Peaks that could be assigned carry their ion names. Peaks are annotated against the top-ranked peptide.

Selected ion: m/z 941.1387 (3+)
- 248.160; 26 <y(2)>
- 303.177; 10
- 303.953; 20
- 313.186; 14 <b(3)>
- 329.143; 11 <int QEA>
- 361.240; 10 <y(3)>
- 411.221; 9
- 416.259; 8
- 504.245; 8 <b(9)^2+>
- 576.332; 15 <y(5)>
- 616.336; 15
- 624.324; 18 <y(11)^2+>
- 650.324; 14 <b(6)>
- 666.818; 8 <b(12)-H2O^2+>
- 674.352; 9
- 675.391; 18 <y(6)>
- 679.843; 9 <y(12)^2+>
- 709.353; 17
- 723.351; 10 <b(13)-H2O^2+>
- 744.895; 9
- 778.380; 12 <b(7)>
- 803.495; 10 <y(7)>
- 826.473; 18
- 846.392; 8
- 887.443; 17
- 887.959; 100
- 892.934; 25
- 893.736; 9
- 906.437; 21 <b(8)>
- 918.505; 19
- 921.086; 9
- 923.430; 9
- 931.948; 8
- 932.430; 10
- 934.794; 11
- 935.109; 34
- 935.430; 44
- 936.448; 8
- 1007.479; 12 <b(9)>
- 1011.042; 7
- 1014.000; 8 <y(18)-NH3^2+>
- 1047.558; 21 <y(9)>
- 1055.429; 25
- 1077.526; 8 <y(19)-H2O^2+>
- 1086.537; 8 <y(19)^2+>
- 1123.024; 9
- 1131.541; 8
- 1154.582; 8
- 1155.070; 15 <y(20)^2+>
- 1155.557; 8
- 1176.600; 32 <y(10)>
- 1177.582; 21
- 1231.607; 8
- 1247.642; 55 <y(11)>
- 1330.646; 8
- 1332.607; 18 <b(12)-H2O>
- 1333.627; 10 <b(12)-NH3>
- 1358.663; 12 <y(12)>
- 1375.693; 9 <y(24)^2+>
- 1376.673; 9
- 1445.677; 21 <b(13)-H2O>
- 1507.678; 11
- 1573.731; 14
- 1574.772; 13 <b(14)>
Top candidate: ALQEAHQQTLDDLQ(-17.03)AEEDKVNTLTK
Certainty: low, 55%
Precursor neutral mass: 2820.394 Da

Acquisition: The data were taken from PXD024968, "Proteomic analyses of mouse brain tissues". The sample analysed here came from Mus musculus. Proteins were digested with trypsin. Instrument = Q Exactive HF; fragmentation = HCD.